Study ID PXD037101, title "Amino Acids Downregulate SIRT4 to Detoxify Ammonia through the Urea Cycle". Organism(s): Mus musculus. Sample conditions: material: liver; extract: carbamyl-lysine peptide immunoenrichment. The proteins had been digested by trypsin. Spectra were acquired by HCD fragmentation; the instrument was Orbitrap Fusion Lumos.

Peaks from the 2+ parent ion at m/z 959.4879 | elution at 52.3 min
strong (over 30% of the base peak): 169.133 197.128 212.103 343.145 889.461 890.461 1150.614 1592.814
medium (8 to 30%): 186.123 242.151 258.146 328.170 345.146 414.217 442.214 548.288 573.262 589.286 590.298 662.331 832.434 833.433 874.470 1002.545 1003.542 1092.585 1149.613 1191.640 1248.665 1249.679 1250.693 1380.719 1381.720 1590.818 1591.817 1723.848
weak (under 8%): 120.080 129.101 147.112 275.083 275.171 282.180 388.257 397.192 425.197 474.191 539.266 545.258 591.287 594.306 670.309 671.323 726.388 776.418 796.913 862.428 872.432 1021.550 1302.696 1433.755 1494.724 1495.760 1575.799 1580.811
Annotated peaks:
ion	m/z
y1 +K	147.112
y2 +Q	275.171
y3 +L	388.257
y4 +C(cam)	548.288
y5 +N	662.331
y7 +GI	832.434
y8 +G	889.461
y9 +I	1002.545
y10 +F	1149.613
y14	1590.818
b2 +PV	197.128
b3 +M	328.170
b5 +PN	539.266
b6 +M	670.309
y1-H2O	129.101
y2-NH3	258.146
y8-NH3	872.432
a2	169.133
int(MPN)	343.145
int(VMPN)	442.214
int(PNMVF)	589.286
F immonium	120.080
y8 13C	890.461
y9 13C	1003.542
Peptide call: PVMPNMVFIGGINC(cam)LQK
Certainty: very strong
Mods: carbamidomethylation on C14
Elemental formula: C85H140N22O22S3
Calculated monoisotopic mass: 1916.9675 Da
Error: -3.2 ppm
Bond coverage: 13 of 16
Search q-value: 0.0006
Taxon: Mus musculus